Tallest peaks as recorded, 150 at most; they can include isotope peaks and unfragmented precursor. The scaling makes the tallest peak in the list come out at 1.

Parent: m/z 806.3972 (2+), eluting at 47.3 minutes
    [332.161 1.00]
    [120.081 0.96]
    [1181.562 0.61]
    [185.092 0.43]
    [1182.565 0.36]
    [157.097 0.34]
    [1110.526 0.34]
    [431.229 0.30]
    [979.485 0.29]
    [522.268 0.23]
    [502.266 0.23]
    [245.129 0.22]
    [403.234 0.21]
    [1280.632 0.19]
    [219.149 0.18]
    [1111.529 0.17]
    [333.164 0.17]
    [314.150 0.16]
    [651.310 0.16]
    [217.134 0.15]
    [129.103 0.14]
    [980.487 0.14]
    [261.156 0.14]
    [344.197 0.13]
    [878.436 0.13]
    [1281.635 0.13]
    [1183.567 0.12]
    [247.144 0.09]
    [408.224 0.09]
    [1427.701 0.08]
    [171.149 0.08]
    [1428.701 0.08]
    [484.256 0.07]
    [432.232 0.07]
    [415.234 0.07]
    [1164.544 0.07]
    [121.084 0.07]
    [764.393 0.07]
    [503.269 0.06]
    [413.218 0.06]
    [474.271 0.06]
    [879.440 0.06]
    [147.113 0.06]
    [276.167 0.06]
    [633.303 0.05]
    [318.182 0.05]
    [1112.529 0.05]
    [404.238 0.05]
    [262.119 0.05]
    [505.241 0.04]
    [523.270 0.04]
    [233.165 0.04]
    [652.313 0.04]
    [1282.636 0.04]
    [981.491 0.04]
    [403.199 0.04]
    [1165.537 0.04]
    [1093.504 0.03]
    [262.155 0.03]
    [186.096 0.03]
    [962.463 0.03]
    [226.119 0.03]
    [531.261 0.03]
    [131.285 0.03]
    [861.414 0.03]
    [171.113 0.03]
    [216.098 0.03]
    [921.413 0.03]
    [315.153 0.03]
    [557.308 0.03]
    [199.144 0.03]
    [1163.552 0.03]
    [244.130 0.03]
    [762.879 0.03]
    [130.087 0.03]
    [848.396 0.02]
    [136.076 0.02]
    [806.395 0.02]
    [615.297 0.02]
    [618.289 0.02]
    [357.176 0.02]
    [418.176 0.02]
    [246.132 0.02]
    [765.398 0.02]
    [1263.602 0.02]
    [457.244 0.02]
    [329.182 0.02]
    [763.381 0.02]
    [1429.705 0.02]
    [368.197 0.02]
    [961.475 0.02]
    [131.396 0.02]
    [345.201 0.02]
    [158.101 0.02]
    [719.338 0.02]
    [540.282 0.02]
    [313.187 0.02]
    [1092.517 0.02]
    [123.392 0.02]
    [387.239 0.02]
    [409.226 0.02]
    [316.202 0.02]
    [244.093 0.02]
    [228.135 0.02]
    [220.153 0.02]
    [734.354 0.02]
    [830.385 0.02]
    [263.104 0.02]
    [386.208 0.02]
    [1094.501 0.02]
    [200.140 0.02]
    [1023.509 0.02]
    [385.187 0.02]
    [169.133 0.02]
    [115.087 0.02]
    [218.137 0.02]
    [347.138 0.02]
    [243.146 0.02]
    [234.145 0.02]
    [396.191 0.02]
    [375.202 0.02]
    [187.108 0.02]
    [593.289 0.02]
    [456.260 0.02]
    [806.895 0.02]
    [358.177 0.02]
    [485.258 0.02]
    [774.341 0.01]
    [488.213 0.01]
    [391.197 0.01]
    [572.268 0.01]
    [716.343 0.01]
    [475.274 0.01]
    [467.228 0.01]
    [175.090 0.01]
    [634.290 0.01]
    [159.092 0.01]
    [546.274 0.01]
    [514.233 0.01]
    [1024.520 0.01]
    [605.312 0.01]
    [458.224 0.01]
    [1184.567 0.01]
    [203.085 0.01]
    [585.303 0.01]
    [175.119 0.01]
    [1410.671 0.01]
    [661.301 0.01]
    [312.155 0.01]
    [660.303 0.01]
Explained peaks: b3 = 332.161 | imm. F = 120.081 | y10 = 1181.562 | b2 = 185.092 | y10 M+1 = 1182.565 | a2 = 157.097 | y9 = 1110.526 | b4 = 431.229 | y8 = 979.485 | y4 = 522.268 | b5 = 502.266 | internal PF = 245.129 | a4 = 403.234 | y11 = 1280.632 | internal FV-CO = 219.149 | y9 M+1 = 1111.529 | b3 M+1 = 333.164 | b3-H2O = 314.150 | y5 = 651.310 | internal PF-CO = 217.134 | y1-H2O = 129.103 | y8 M+1 = 980.487 | y2 = 261.156 | internal PFV = 344.197 | y7 = 878.436 | y11 M+1 = 1281.635 | y10 M+2 = 1183.567 | internal FV = 247.144 | y3 = 408.224 | y12 = 1427.701 | y12 M+1 = 1428.701 | b5-H2O = 484.256 | b4 M+1 = 432.232 | internal PFVA = 415.234 | y10-NH3 = 1164.544 | imm. F M+1 = 121.084 | y6 = 764.393 | b5 M+1 = 503.269 | b4-H2O = 413.218 | a5 = 474.271 | y7 M+1 = 879.440 | y1 = 147.113 | b6 = 633.303 | internal FVA = 318.182 | y9 M+2 = 1112.529 | a4 M+1 = 404.238 | internal NF = 262.119 | y4-NH3 = 505.241 | y4 M+1 = 523.270 | y5 M+1 = 652.313 | y11 M+2 = 1282.636 | y8 M+2 = 981.491 | internal VAMT = 403.199 | y10-NH3 M+1 = 1165.537 | y9-NH3 = 1093.504 | b2 M+1 = 186.096 | y8-NH3 = 962.463 | y7-NH3 = 861.414 | internal VA = 171.113 | internal TN = 216.098 | b3-H2O M+1 = 315.153 | y10-H2O = 1163.552 | y2-NH3 = 244.130 | y13++ = 762.879 | y1-NH3 = 130.087 | b8 = 848.396 | p++ = 806.395 | b6-H2O = 615.297 | internal NIE = 357.176 | internal AMTN = 418.176 | internal PF M+1 = 246.132 | y6 M+1 = 765.398 | y11-NH3 = 1263.602 | internal TNI = 329.182 | y13++ M+1 = 763.381 | y12 M+2 = 1429.705 | b9 = 961.475 | internal PFV M+1 = 345.201 | a2 M+1 = 158.101 | y9-H2O = 1092.517 | y3 M+1 = 409.226 | internal EN = 244.093 | internal NI = 228.135 | internal FV-CO M+1 = 220.153 | b7 = 734.354 | b8-H2O = 830.385 | y9-NH3 M+1 = 1094.501 | internal NI-CO = 200.140 | internal PF-CO M+1 = 218.137 | internal MTN = 347.138 | y2-H2O = 243.146 | p++ M+1 = 806.895 | b5-H2O M+1 = 485.258 | y3-NH3 = 391.197 | b7-H2O = 716.343 | a5 M+1 = 475.274 | internal AM-CO = 175.090 | internal PFVAM = 546.274 | a6 = 605.312 | internal TNIE = 458.224 | y10 M+3 = 1184.567 | internal AM = 203.085 | y12-NH3 = 1410.671
Putative peptide: SPFVAMTNIENFNK (prob. 99%)
Modifications: none
Chemical formula: C72H110N18O22S
Monoisotopic mass: 1610.7763 Da
Intensity explained: 91%
Backbone bonds with an ion: 13 of 13
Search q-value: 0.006
Observed mass: 1610.780 Da
Specificity: one end was not made by the enzyme

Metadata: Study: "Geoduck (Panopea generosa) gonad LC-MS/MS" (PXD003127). Conditions of this sample: organism: Panopea generosa; material: gonad. Protein cleavage by trypsin. Acquired on Q Exactive with HCD.